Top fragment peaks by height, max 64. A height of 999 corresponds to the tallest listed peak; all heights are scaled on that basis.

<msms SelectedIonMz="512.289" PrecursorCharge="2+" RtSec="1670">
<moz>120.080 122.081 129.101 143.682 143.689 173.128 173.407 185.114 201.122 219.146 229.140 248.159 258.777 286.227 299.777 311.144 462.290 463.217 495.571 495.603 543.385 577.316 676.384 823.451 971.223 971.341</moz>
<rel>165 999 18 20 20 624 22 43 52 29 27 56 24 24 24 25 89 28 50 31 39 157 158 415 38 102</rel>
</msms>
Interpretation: SLFVDTLTK
Confidence: 99%
PTMs: none
Elemental formula: C47H78N10O15
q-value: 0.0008
From protein: FYVE zinc finger domain-containing protein (SS50377_16305, V6LJV0)
Protein positions: 455-463
Taxon: Spironucleus salmonicida
Neutral mass: 1022.563 Da
Assignments:
| m/z | ion |
|---|---|
| 120.080 | immonium F |
| 129.101 | y1-H2O+ |
| 173.128 | a2+ |
| 201.122 | b2+ |
| 248.159 | y2+ |
| 462.290 | y4+ |
| 463.217 | internal-FVDT |
| 577.316 | y5+ |
| 676.384 | y6+ |
| 823.451 | y7+ |

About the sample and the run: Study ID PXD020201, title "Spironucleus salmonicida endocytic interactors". The sample is from Spironucleus salmonicida. Digestion of the proteins employed trypsin. Acquisition was done on Orbitrap Fusion Lumos.